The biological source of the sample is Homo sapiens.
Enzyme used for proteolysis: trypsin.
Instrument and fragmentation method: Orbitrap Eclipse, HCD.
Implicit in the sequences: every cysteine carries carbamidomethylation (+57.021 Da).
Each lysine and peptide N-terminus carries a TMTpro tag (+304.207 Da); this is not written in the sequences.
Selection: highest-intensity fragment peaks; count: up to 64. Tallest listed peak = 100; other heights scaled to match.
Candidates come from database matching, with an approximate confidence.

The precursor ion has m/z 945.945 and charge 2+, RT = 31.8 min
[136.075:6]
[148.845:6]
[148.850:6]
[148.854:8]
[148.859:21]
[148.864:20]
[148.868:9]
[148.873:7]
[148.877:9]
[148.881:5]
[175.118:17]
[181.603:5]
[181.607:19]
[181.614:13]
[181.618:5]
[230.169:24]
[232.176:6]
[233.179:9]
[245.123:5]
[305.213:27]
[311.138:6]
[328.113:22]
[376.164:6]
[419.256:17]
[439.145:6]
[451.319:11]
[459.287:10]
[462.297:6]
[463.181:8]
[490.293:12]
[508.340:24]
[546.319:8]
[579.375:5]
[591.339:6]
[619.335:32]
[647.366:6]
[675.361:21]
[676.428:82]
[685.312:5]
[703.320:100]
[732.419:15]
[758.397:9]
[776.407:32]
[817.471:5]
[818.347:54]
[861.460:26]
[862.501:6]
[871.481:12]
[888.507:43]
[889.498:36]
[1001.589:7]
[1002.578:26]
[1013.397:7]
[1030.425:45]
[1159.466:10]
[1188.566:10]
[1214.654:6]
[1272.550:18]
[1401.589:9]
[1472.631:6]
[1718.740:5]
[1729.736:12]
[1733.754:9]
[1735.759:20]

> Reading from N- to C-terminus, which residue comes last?
It is arginine (R).

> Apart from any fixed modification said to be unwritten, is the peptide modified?
None to report.

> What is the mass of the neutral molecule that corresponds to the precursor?
Taking the proton mass 1.00728 off the m/z and then multiplying by 2 gives 1889.875 Da.

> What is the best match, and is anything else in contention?
* NAEIEPDDYFMSR	99%

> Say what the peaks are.
175.118 (y1), 703.320 (y5), 818.347 (y6), 1030.425 (y8), 1159.466 (y9), 1272.550 (y10), 1401.589 (y11), 1472.631 (y12), 419.256 (b1), 490.293 (b2), 619.335 (b3), 732.419 (b4), 861.460 (b5), 1188.566 (b8), 245.123 (y2-NH3), 376.164 (y3-NH3), 685.312 (y5-H2O), 1013.397 (y8-NH3), 462.297 (a2), 591.339 (a3), 328.113 (int. PDD), 136.075 (immonium Y), 305.213 (intact tag)

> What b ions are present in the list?
b1, b2, b3, b4, b5 and b8.

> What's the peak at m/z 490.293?
Peak m/z 490.293 -> b2: the first 2 residues (NA), charge 1+.

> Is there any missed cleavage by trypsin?
Missed sites: 0.

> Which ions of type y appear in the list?
y1, y5, y6, y8, y9, y10, y11 and y12.